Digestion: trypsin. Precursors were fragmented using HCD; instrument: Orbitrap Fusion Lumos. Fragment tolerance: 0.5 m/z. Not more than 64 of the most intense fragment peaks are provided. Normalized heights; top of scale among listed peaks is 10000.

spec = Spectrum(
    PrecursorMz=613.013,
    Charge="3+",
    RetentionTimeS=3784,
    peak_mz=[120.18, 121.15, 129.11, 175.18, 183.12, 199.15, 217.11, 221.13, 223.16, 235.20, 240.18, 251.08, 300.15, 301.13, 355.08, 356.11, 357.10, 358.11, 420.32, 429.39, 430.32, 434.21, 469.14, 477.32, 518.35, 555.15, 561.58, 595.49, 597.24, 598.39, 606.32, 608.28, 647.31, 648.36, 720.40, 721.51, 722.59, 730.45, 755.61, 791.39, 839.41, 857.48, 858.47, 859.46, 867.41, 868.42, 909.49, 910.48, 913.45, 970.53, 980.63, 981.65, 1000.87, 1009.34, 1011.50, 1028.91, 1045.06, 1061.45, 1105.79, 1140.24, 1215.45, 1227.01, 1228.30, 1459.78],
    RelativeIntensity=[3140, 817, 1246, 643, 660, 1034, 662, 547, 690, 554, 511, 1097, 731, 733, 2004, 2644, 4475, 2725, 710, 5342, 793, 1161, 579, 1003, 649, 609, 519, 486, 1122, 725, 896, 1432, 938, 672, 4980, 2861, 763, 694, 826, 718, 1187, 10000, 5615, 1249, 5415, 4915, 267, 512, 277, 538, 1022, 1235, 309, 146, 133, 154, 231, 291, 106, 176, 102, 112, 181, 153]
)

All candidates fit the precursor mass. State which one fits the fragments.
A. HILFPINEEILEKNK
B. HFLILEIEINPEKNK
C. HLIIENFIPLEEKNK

C

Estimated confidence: 99%
Peak annotations:
imm. F 120.18
y1-H2O 129.11
a2 223.16
b2 251.08
y7-H2O^2 420.32
y7^2 429.39
b7^2 434.21
b4 477.32
y4 518.35
b5 606.32
y5 647.31
b6 720.40
b6+i 721.51
y7-H2O 839.41
y7 857.48
y7+i 858.47
b7 867.41
y8 970.53
b8 980.63